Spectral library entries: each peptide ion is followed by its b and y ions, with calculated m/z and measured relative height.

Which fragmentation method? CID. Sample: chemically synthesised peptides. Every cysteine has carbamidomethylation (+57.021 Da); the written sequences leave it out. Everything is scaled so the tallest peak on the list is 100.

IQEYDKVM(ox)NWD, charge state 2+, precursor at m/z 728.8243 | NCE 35
[242.150,14] [b2]
[320.124,9] [y2]
[371.193,16] [b3]
[389.193,1] [b6++]
[434.167,12] [y3]
[438.727,2] [b7++]
[462.200,1] [y7++]
[512.244,4] [b8++]
[534.256,15] [b4]
[543.732,6] [y8++]
[581.202,31] [y4]
[608.253,8] [y9++]
[649.283,26] [b5]
[662.306,100] [b10++]
[672.282,21] [y10++]
[680.271,15] [y5]
[777.378,8] [b6]
[808.366,11] [y6]
[876.446,25] [b7]
[923.393,14] [y7]
[1023.482,34] [b8]
[1086.456,26] [y8]
[1137.525,25] [b9]
[1215.499,52] [y9]

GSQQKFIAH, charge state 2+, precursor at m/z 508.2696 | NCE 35
[156.077,34] [y1]
[227.114,10] [y2]
[244.137,2] [y4++]
[308.184,1] [y5++]
[340.198,4] [y3]
[395.216,7] [b7++]
[401.178,3] [b4]
[430.735,3] [b8++]
[436.243,12] [y7++]
[479.759,9] [y8++]
[487.266,100] [y4]
[529.273,1] [b5]
[615.361,8] [y5]
[676.341,7] [b6]
[743.420,4] [y6]
[789.425,9] [b7]
[860.462,54] [b8]
[871.478,1] [y7]

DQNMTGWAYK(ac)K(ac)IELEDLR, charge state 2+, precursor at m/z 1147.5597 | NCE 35
[358.136,7] [b3]
[403.230,11] [y3]
[532.273,20] [y4]
[590.224,8] [b5]
[645.357,43] [y5]
[647.245,3] [b6]
[695.882,4] [y10++]
[704.322,2] [b11++]
[731.401,7] [y11++]
[774.399,100] [y6]
[824.441,5] [y12++]
[825.385,8] [b13++]
[833.325,9] [b7]
[852.951,3] [y13++]
[881.927,2] [b14++]
[887.483,77] [y7]
[903.475,10] [y14++]
[904.362,28] [b8]
[946.448,3] [b15++]
[968.995,11] [y15++]
[1026.017,4] [y16++]
[1057.589,84] [y8]
[1060.504,9] [b17++]
[1067.425,17] [b9]
[1090.046,10] [y17++]
[1227.694,64] [y9]
[1237.531,28] [b10]
[1390.758,98] [y10]
[1407.636,30] [b11]
[1461.795,99] [y11]
[1520.720,53] [b12]
[1647.874,22] [y12]
[1649.763,24] [b13]
[1704.896,30] [y13]
[1762.847,22] [b14]
[1805.943,24] [y14]
[1891.890,15] [b15]
[1936.984,6] [y15]

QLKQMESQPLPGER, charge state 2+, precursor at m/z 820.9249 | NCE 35
[458.236,93] [y4]
[668.373,100] [y6]
[669.348,36] [b12++]
[700.354,50] [y12++]
[758.387,14] [b6]
[796.431,14] [y7]
[883.463,36] [y8]
[973.477,14] [b8]
[1012.506,21] [y9]
[1143.546,29] [y10]
[1183.614,21] [b10]
[1271.605,21] [y11]

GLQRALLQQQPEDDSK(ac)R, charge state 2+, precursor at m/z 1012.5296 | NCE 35
[345.224,1] [y2]
[432.257,78] [y3]
[455.272,6] [b4]
[504.801,1] [b9++]
[526.310,2] [b5]
[547.283,79] [y4]
[639.394,8] [b6]
[662.310,20] [y5]
[693.336,1] [y11++]
[752.478,9] [b7]
[791.353,2] [y6]
[863.448,8] [y14++]
[880.536,13] [b8]
[888.406,40] [y7]
[927.477,4] [y15++]
[984.019,3] [y16++]
[1136.653,37] [b10]
[1144.523,7] [y9]
[1233.706,1] [b11]
[1272.582,10] [y10]
[1362.749,21] [b12]
[1385.666,11] [y11]
[1477.776,100] [b13]
[1498.750,7] [y12]
[1569.787,10] [y13]
[1592.803,81] [b14]
[1679.835,3] [b15]
[1849.940,7] [b16]

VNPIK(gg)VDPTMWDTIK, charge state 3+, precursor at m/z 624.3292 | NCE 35
[214.119,10] [b2]
[333.700,1] [b5++]
[397.199,1] [y6++]
[424.255,2] [b4]
[440.748,11] [b7++]
[476.271,2] [y4]
[489.274,2] [b8++]
[496.250,36] [y8++]
[539.798,1] [b9++]
[553.763,14] [y9++]
[603.297,4] [y10++]
[605.318,8] [b10++]
[662.351,5] [y5]
[666.393,3] [b5]
[724.366,2] [y11++]
[765.462,2] [b6]
[780.908,3] [y12++]
[793.391,3] [y6]
[806.395,1] [b13++]
[829.435,100] [y13++]
[862.937,1] [b14++]
[880.489,11] [b7]
[886.456,2] [y14++]
[894.439,2] [y7]
[991.492,13] [y8]
[1106.519,2] [y9]

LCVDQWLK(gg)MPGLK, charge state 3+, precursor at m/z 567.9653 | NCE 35
[260.197,2] [y2]
[274.122,28] [b2]
[317.218,3] [y3]
[373.190,4] [b3]
[394.228,11] [y6++]
[414.271,41] [y4]
[450.770,20] [y7++]
[488.217,12] [b4]
[543.810,19] [y8++]
[545.312,49] [y5]
[579.292,3] [b8++]
[607.839,17] [y9++]
[616.276,12] [b5]
[644.812,2] [b9++]
[665.353,33] [y10++]
[693.339,2] [b10++]
[714.887,100] [y11++]
[721.850,6] [b11++]
[778.392,4] [b12++]
[787.449,63] [y6]
[794.902,56] [y12++]
[802.355,25] [b6]
[900.534,14] [y7]
[915.439,5] [b7]
[1086.613,5] [y8]

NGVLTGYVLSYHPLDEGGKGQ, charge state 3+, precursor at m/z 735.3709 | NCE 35
[271.140,9] [b3]
[384.224,3] [b4]
[450.725,2] [y9++]
[485.272,2] [b5]
[519.254,2] [y10++]
[600.786,3] [y11++]
[644.302,20] [y12++]
[652.835,1] [b12++]
[690.305,1] [y7]
[701.362,7] [b13++]
[705.357,2] [b7]
[750.378,7] [y14++]
[831.910,6] [y15++]
[860.420,26] [y16++]
[900.442,5] [y9]
[908.449,2] [b17++]
[910.944,36] [y17++]
[917.509,6] [b9]
[936.960,6] [b18++]
[967.486,100] [y18++]
[1001.007,2] [b19++]
[1017.021,5] [y19++]
[1029.518,5] [b20++]

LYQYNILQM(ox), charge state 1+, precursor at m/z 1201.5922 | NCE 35
[405.213,6] [b3]
[407.196,16] [y3]
[520.280,22] [y4]
[568.277,6] [b4]
[634.323,18] [y5]
[682.320,29] [b5]
[795.404,100] [b6]
[797.386,35] [y6]
[908.488,69] [b7]
[925.445,12] [y7]
[1036.546,37] [b8]

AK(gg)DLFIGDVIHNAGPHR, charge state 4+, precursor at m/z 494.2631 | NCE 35
[314.182,1] [b2]
[334.186,2] [y9+++]
[345.184,1] [b5++]
[372.528,2] [y10+++]
[391.535,14] [y11+++]
[394.699,5] [y7++]
[401.727,6] [b6++]
[409.231,2] [y3]
[429.209,22] [b3]
[451.241,12] [y8++]
[466.252,6] [y4]
[478.253,4] [y13+++]
[479.921,6] [b12+++]
[487.751,6] [b8++]
[500.775,3] [y9++]
[515.948,1] [y14+++]
[537.289,2] [y5]
[542.293,4] [b4]
[554.290,2] [y15+++]
[554.958,1] [b15+++]
[558.289,10] [y10++]
[586.800,100] [y11++]
[593.827,3] [b10++]
[600.644,1] [b16+++]
[635.003,2] [y16+++]
[643.342,19] [y12++]
[651.332,1] [y6]
[662.356,2] [b11++]
[689.362,26] [b5]
[716.876,3] [y13++]
[719.378,2] [b12++]
[788.391,1] [y7]
[802.446,2] [b6]
[974.494,1] [b8]

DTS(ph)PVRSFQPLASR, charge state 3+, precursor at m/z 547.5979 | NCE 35
[175.119,9] [y1]
[217.082,28] [b2]
[262.151,9] [y2]
[272.166,55] [y5++]
[333.188,34] [y3]
[336.195,10] [y6++]
[368.655,14] [b6++]
[384.080,24] [b3]
[409.730,3] [y7++]
[412.171,7] [b7++]
[446.272,29] [y4]
[453.246,59] [y8++]
[481.133,21] [b4]
[485.705,41] [b8++]
[531.296,52] [y9++]
[543.325,76] [y5]
[580.201,12] [b5]
[580.830,10] [y10++]
[598.261,12] [b10++]
[629.357,100] [y11++]
[654.803,16] [b11++]
[671.383,40] [y6]
[690.321,14] [b12++]
[712.856,65] [y12++]
[733.837,7] [b13++]
[736.303,24] [b6]
[763.380,5] [y13++]
[818.452,7] [y7]
[823.335,3] [b7]
[970.403,9] [b8]
[1098.462,16] [b9]

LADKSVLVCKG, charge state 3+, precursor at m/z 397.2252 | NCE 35
[185.128,22] [b2]
[204.134,2] [y2]
[232.120,16] [y4++]
[288.662,37] [y5++]
[300.155,3] [b3]
[307.679,8] [b6++]
[338.197,2] [y6++]
[364.165,79] [y3]
[381.713,2] [y7++]
[413.755,5] [b8++]
[428.250,4] [b4]
[445.760,6] [y8++]
[463.233,84] [y4]
[493.771,3] [b9++]
[503.273,100] [y9++]
[515.282,4] [b5]
[538.792,81] [y10++]
[576.317,22] [y5]
[614.351,33] [b6]
[727.435,16] [b7]
[762.418,2] [y7]

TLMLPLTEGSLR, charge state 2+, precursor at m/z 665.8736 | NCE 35
[215.139,6] [b2]
[346.180,24] [b3]
[375.235,1] [y3]
[432.257,7] [y4]
[436.745,8] [y8++]
[459.264,23] [b4]
[493.287,7] [y9++]
[558.808,10] [y10++]
[561.299,3] [y5]
[770.448,2] [b7]
[775.431,2] [y7]
[872.484,100] [y8]
[899.491,2] [b8]
[985.568,15] [y9]
[1116.608,17] [y10]

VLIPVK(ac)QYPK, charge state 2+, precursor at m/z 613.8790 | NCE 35
[213.160,17] [b2]
[244.166,1] [y2]
[326.244,16] [b3]
[407.229,1] [y3]
[451.261,87] [y7++]
[507.803,43] [y8++]
[522.365,1] [b5]
[535.287,2] [y4]
[564.345,1] [y9++]
[692.471,2] [b6]
[705.393,2] [y5]
[804.461,1] [y6]
[820.529,1] [b7]
[901.514,100] [y7]
[983.592,2] [b8]
[1014.598,9] [y8]